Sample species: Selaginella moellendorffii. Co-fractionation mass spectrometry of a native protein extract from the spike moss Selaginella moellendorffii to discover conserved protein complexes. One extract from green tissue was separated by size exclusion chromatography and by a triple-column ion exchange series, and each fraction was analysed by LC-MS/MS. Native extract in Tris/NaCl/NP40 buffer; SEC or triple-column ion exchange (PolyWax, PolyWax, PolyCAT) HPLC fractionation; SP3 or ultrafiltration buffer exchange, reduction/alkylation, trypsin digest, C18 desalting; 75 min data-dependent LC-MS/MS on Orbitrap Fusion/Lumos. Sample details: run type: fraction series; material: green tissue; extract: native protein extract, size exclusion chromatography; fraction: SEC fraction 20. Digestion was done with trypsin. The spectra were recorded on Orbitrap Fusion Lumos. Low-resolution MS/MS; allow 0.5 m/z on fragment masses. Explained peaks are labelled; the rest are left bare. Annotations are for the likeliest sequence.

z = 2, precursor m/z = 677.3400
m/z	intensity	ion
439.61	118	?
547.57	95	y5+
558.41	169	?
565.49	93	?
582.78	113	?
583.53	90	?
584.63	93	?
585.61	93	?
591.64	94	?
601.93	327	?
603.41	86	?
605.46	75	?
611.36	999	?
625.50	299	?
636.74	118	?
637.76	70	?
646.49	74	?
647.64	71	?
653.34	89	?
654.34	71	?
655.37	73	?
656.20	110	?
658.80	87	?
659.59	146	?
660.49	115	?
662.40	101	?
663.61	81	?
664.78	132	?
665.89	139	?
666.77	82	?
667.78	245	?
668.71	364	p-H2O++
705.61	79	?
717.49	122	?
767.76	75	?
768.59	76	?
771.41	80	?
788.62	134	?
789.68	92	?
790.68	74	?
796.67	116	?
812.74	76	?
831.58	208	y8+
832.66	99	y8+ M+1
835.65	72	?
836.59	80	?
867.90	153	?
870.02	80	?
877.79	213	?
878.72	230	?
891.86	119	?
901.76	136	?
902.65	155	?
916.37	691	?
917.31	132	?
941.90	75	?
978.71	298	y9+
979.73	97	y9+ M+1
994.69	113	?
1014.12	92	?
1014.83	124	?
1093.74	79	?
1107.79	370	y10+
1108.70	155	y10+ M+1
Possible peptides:
1. FVEFGNLEAAEK 0.90
Monoisotopic mass: 1352.6612 Da
Mass error: +3.1 ppm
Explained intensity: 18%
Bond coverage: 4 of 11
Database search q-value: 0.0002
Protein match: Uncharacterized protein (SELMODRAFT_119949, D8SLG9)
Taxon: Selaginella moellendorffii
Observed mass: 1352.665 Da